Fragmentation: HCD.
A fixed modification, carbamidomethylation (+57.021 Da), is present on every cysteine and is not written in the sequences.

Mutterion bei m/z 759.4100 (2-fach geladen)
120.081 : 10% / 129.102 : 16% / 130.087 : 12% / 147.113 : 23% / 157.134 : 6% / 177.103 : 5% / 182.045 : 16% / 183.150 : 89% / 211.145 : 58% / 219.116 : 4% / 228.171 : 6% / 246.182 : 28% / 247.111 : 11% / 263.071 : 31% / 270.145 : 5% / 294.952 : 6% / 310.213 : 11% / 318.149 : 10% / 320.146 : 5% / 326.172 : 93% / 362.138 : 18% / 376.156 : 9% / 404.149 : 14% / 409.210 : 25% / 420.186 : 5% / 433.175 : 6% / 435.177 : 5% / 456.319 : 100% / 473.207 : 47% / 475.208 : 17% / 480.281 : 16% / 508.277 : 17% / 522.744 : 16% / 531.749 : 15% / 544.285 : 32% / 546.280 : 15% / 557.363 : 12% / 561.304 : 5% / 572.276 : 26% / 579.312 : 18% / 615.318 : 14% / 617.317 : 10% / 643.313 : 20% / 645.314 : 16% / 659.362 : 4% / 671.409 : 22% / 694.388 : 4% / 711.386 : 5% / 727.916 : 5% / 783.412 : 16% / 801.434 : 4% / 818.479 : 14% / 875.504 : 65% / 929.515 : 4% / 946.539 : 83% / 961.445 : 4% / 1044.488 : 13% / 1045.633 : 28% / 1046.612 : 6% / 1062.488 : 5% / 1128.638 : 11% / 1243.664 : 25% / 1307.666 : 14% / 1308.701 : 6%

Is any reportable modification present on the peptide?
Modified: yes (oxidation on M4).

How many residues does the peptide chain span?
Number of residues: 14.

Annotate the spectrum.
y1: 147.113
y2: 246.182
y4: 456.319
y5: 557.363
y6: 671.409
y7: 818.479
y8: 875.504
y9: 946.539
y12: 1307.666
b2: 211.145
b3: 326.172
b4: 473.207
b5: 572.276
b6: 643.313
b9: 961.445
b10: 1062.488
y1-H2O: 129.102
y1-NH3: 130.087
y2-H2O: 228.171
y9-NH3: 929.515
y11-CH4SO: 1128.638
y12-CH4SO: 1243.664
b4-CH4SO: 409.210
b5-CH4SO: 508.277
b6-CH4SO: 579.312
b10-H2O: 1044.488
a2: 183.150
a5: 544.285
a6: 615.318
int. M(ox)V-CO: 219.116
int. M(ox)V: 247.111
int. DM(ox): 263.071
int. PLV: 310.213
int. M(ox)VA: 318.149
int. DM(ox)V: 362.138
int. LDM(ox): 376.156
int. GFNT: 420.186
int. DM(ox)VA: 433.175
imm F: 120.081

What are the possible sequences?
PLDM(ox)VAGFNTPLVK, 90%